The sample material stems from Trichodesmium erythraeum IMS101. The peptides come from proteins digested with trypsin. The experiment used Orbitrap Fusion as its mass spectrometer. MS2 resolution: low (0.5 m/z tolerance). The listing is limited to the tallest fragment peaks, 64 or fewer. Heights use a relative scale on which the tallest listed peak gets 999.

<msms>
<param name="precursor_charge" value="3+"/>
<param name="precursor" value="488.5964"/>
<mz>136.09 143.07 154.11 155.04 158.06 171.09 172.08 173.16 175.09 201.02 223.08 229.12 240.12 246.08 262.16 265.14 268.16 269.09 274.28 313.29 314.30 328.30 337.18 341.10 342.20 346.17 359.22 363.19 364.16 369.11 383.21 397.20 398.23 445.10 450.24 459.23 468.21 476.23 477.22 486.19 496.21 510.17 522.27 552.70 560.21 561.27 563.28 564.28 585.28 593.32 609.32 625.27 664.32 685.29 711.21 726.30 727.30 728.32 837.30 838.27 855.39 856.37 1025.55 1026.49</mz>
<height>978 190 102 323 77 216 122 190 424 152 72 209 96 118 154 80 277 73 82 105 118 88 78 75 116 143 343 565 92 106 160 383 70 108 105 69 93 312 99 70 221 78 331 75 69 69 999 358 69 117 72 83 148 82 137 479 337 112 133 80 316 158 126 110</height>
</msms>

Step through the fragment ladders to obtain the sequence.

With m/z 488.5964 and charge 3+, the precursor has a neutral mass of 1462.767 Da.

For the y series, read from the C-terminus and start from water plus a proton (19.018):
y1 175.09: +156.07 = R
y2 262.16: +87.07 = S
y3 363.19: +101.03 = T
y4 476.23: +113.04 = L/I
y5 563.28: +87.05 = S
y6 726.30: +163.02 = Y
y7 855.39: +129.09 = E
y9 1025.55: +170.16 = a gap, perhaps A + V, or G + L/I
Last y -> MH+ (whole peptide): 438.22 = a gap, left open

b series, reading in from the N-terminus, initial value a proton (1.007):
b2 229.12: +228.11 = a gap, perhaps D + L/I, or E + V, or M + P, or N + N
b3 342.20: +113.08 = L/I
b5 496.21: +154.01 = a gap, perhaps G + P
b6 609.32: +113.11 = L/I

b 342.20 plus y 1025.55 differs from the neutral mass plus two protons by 97.03 = P
b 496.21 plus y 1025.55 differs from the neutral mass plus two protons by 56.98 = G

These singly charged ions give only part of the sequence: [228.11 Da]LPGLEYSLTSR. Read L as L or I.

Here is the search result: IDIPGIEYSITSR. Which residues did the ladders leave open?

228.11 = ID (calculated 228.111)
Its calculated mass is 1462.767 Da, and the precursor gives 1462.767.

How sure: 99%
Marked peaks: 136.09 -> imm. Y | 158.06 -> y1-NH3 | 175.09 -> y1 | 201.02 -> a2 | 229.12 -> b2 | 262.16 -> y2 | 342.20 -> b3 | 346.17 -> y3-NH3 | 363.19 -> y3 | 364.16 -> y3 M+1 | 459.23 -> y4-NH3 | 468.21 -> a5 | 476.23 -> y4 | 477.22 -> y4 M+1 | 496.21 -> b5 | 552.70 -> y10-H2O++ | 563.28 -> y5 | 564.28 -> y5 M+1 | 609.32 -> b6 | 726.30 -> y6 | 855.39 -> y7 | 856.37 -> y7 M+1 | 1025.55 -> y9